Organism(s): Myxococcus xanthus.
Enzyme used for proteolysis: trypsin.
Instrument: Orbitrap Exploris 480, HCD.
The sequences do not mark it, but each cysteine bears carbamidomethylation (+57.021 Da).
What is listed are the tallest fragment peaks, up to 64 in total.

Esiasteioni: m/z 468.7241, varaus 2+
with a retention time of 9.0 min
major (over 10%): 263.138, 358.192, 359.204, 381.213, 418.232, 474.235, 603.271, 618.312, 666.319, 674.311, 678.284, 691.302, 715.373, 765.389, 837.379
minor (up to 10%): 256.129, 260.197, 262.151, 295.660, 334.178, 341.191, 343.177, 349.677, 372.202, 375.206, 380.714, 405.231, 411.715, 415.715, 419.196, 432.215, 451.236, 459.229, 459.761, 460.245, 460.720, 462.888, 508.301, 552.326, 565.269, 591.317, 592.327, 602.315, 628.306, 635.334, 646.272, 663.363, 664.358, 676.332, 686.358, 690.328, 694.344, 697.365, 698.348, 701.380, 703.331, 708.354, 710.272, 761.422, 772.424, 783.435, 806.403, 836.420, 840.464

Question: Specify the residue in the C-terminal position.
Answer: The residue is arginine (R).

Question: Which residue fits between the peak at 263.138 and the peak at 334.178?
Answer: Difference 71.040, in line with alanine (A) (residue mass 71.037).

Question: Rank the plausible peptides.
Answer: VYAEDPSR (high)

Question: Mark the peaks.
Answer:
| m/z | ion |
|---|---|
| 262.151 | y2 |
| 263.138 | b2 |
| 334.178 | b3 |
| 341.191 | y3-H2O |
| 359.204 | y3 |
| 419.196 | y7++ |
| 474.235 | y4 |
| 603.271 | y5 |
| 674.311 | y6 |
| 837.379 | y7 |

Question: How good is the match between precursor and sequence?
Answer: Error in ppm: -1.3 (calculated m/z 468.7247).